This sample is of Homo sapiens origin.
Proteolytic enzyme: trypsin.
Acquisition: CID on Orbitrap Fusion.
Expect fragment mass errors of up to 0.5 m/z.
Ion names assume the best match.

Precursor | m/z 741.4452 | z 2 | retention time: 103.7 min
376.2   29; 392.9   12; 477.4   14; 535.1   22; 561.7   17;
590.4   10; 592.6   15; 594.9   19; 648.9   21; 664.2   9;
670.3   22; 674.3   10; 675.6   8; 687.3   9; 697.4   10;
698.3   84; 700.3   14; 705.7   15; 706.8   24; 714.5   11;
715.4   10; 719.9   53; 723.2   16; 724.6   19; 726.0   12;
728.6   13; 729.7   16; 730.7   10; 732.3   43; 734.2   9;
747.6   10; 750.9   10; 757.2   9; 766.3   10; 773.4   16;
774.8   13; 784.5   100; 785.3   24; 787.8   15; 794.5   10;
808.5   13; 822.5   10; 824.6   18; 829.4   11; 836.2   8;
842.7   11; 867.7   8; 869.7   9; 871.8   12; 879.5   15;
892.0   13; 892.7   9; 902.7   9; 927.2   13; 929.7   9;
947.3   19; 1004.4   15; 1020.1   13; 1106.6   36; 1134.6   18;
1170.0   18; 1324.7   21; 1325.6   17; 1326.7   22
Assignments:
| m/z | ion |
|---|---|
| 376.2 | y1 +K[TMT6plex] |
| 477.4 | y2 +T |
| 590.4 | y3 +L |
| 687.3 | y4 +P |
| 784.5 | y5 +P |
| 392.9 | y5++ |
| 1004.4 | y7 +GY |
| 535.1 | b3 +[TMT6plex]-TFG |
| 698.3 | b4 +Y |
| 1106.6 | b8 |
| 1134.6 | y8-NH3 |
| 732.3 | precursor-H2O++ |
Peptide: [TMT6plex]-TFGYPPLTK[TMT6plex]
Match probability: 99%
Formula: C66[13C]8H114N12[15N]2O17 | Monoisotopic mass: 1480.8695 Da | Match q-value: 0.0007 | Protein match: Kynurenine--oxoglutarate transaminase 1 (KYAT1, Q16773) | Organism: Homo sapiens | Neutral mass: 1480.876 Da